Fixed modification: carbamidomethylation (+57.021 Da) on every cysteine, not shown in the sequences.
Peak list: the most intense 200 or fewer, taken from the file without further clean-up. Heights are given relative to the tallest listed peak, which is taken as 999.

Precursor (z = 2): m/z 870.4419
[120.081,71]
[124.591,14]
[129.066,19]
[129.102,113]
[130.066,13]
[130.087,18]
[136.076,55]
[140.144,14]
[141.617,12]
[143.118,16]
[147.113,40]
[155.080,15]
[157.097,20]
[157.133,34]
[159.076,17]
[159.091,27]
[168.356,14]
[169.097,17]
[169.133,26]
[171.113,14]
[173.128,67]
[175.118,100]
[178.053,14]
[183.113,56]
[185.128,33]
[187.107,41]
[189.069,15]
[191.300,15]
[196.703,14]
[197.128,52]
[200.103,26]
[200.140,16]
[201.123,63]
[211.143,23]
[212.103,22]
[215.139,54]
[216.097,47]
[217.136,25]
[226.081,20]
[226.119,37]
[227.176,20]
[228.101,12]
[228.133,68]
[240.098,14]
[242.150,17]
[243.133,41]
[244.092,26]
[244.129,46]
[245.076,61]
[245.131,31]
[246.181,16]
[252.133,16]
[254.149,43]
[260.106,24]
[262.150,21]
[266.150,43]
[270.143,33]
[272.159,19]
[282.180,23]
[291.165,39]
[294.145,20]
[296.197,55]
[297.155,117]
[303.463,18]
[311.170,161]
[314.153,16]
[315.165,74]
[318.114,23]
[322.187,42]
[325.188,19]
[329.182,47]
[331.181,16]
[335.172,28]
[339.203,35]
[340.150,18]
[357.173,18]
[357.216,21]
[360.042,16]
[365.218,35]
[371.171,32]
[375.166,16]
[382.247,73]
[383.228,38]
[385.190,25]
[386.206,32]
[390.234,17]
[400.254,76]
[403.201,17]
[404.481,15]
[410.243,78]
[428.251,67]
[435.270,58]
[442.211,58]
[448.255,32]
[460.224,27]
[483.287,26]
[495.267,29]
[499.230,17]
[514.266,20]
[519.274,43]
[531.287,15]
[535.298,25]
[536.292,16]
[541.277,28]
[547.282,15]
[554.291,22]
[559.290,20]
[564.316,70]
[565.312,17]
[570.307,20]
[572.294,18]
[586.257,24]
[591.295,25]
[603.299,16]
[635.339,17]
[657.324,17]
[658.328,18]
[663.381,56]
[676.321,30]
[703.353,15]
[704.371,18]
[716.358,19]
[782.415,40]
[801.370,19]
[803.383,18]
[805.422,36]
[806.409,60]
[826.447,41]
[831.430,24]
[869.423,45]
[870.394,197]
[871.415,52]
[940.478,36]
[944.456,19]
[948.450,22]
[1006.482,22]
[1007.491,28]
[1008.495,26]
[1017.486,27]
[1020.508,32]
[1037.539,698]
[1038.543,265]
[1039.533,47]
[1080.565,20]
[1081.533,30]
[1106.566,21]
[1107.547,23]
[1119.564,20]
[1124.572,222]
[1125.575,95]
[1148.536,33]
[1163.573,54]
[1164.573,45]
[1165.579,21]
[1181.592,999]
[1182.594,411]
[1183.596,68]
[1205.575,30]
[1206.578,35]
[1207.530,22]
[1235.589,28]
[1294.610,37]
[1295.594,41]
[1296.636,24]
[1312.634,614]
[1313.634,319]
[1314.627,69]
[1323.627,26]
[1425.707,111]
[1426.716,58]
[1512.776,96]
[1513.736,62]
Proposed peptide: AGVSLMGSPNYVELFR (confidence 99%)
Modifications: none
Calculated monoisotopic mass: 1738.8712 Da
Intensity explained: 65%
Backbone bonds with an ion: 14 of 15
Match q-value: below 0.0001
Taxon: Bacillus atrophaeus
Precursor neutral mass: 1738.869 Da
Stretches of unproven order: A1-G2
Assigned peaks: 175.118 y1 +R; 322.187 y2 +F; 435.270 y3 +L; 564.316 y4 +E; 663.381 y5 +V; 826.447 y6 +Y; 940.478 y7 +N; 1037.539 y8 +P; 519.274 y8²⁺; 1124.572 y9 +S; 1181.592 y10 +G; 591.295 y10²⁺; 1312.634 y11 +M; 1425.707 y12 +L; 806.409 y14²⁺ +VS; 129.066 b2 +AG; 228.133 b3 +V; 315.165 b4 +S; 428.251 b5 +L; 559.290 b6 +M; 547.282 y4-NH3; 1020.508 y8-NH3; 1106.566 y9-H2O; 1107.547 y9-NH3; 1163.573 y10-H2O; 1294.610 y11-H2O; 1295.594 y11-NH3; 297.155 b4-H2O; 410.243 b5-H2O; 541.277 b6-H2O; 200.140 a3; 400.254 a5; 129.102 int(GV-CO); 157.097 int(GV); 169.097 int(VS-H2O); 173.128 int(SL-CO); 183.113 int(SL-H2O); 187.107 int(VS); 189.069 int(MG); 201.123 int(SL); 212.103 int(PN); 215.139 int(EL-CO); 217.136 int(LM-CO); 226.119 int(GVS-H2O); 243.133 int(EL); 244.129 int(GVS); 245.131 int(LM); 375.166 int(PNY); 716.358 int(PNYVEL); 120.081 F immonium; 136.076 Y immonium; 1038.543 y8 13C; 1125.575 y9 13C; 1164.573 y10-H2O 13C; 1165.579 y10-H2O 13C2; 1182.594 y10 13C; 1183.596 y10 13C2; 1313.634 y11 13C; 1314.627 y11 13C2; 1426.716 y12 13C

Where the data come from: Sample organism: Bacillus atrophaeus ATCC 9372. Conditions of this sample: strain: ATCC 9372; material: spores; extract: SDS-PAGE single band, trypsin digest. Protease: trypsin. These spectra were measured on Q Exactive HF.